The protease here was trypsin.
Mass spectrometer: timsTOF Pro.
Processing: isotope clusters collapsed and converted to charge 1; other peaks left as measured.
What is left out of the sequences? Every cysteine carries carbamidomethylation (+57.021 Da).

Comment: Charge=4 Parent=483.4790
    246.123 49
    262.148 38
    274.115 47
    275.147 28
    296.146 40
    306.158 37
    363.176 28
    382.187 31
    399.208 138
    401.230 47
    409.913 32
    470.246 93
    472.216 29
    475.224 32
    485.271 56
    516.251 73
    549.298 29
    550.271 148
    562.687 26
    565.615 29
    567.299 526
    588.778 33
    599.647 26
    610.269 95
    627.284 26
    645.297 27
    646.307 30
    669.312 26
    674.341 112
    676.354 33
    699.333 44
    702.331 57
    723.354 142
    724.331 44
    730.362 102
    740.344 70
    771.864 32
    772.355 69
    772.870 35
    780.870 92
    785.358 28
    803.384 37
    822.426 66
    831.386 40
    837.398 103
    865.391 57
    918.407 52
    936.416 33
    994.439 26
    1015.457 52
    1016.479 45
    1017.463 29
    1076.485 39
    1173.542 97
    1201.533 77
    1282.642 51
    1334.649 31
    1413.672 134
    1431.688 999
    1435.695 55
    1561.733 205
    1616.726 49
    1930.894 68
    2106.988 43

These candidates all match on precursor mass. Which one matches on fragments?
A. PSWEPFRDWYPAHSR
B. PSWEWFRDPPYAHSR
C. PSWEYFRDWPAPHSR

PSWEPFRDWYPAHSR, labeled A. Counting the matched b and y ions gives 10 for A, 7 for B and 5 for C.

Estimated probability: 0.99
Assignments:
y2	262.148
y3	399.208
y4	470.246
y5	567.299
y6	730.362
y10	1334.649
y11	1431.688
y12++	780.870
b8	1015.457
b9	1201.533
y3-NH3	382.187
y5-NH3	550.271
y5-H2O++	275.147
y11-H2O	1413.672
y12-H2O++	771.864
y12-NH3++	772.355
y13-NH3++	865.391
a9	1173.542
precursor	1930.894
int(PAH)	306.158
int(PFR)	401.230
int(PFRDW)	702.331